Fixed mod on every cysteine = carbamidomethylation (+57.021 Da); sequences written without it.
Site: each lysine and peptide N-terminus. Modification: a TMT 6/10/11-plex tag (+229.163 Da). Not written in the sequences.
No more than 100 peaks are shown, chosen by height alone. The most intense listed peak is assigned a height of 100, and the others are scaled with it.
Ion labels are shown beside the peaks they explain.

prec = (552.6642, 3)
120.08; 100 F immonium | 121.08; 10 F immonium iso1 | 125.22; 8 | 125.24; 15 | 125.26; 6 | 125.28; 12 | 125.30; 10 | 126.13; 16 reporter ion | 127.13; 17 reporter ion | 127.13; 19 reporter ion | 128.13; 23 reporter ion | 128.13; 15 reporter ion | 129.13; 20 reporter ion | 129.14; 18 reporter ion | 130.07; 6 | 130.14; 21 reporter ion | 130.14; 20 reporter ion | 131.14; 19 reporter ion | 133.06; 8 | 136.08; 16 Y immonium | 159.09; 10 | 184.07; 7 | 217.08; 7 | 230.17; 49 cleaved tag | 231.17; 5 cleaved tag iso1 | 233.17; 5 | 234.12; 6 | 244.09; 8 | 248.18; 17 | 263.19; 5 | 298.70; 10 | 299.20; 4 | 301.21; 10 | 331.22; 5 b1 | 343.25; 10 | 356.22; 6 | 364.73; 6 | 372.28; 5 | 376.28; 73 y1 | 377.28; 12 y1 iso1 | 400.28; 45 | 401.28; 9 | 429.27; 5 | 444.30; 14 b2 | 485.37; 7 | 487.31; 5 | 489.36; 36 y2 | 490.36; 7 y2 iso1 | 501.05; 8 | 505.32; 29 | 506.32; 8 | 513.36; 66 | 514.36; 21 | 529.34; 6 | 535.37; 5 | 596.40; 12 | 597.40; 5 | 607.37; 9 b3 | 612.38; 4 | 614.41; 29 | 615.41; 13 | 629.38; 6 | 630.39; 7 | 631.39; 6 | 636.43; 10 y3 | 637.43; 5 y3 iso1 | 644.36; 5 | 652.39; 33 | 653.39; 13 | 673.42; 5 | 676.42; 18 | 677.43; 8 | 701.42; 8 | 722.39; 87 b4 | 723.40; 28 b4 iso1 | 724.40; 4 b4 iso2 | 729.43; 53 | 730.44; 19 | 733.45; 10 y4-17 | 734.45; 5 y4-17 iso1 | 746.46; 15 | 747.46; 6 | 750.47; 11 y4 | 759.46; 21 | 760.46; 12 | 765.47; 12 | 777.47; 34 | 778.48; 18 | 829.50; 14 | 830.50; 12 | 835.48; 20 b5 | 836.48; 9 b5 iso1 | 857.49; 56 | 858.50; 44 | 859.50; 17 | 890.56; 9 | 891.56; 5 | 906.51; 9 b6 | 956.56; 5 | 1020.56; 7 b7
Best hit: TLYDLANFLK (99%)
PTMs: only the fixed ones | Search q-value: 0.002 | Measured neutral mass: 1654.971 Da

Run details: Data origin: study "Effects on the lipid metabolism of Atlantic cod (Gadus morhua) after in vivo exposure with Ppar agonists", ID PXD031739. The origin of the sample is Gadus morhua. Sample details: material: liver. Proteins were proteolysed with trypsin. These are HCD spectra acquired on Q Exactive.